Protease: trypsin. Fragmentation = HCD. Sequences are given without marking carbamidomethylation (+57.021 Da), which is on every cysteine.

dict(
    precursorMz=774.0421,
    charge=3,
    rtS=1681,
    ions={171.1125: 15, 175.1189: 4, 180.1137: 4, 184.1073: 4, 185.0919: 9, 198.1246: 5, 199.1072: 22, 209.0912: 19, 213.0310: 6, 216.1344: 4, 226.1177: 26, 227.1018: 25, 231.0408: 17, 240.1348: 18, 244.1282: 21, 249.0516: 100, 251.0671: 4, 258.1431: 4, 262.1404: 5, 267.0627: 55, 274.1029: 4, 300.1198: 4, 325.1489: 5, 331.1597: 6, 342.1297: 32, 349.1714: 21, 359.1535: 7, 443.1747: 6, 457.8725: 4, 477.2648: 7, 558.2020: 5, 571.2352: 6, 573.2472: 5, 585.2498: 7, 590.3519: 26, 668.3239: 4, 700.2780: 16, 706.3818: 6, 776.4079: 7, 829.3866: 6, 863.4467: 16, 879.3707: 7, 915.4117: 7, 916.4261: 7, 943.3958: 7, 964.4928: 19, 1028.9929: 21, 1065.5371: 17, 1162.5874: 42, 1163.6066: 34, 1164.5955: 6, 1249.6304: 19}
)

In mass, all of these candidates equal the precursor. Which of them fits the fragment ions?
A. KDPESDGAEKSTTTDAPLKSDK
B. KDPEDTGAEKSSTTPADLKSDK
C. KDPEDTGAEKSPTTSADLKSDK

It's C: KDPEDTGAEKSPTTSADLKSDK. The matched b and y ions number 5 for A, 10 for B and 13 for C.

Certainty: 0.99
Assignments: 262.1404 -> y2, 349.1714 -> y3, 477.2648 -> y4, 590.3519 -> y5, 776.4079 -> y7, 863.4467 -> y8, 964.4928 -> y9, 1065.5371 -> y10, 1162.5874 -> y11, 1249.6304 -> y12, 244.1282 -> b2, 585.2498 -> b5, 943.3958 -> b9, 331.1597 -> y3-18, 226.1177 -> b2-18, 227.1018 -> b2-17, 216.1344 -> a2, 274.1029 -> internal DTG, 342.1297 -> internal DPE, 359.1535 -> internal TGAE, 443.1747 -> internal PEDT, 571.2352 -> internal PEDTGA, 573.2472 -> internal PTTSAD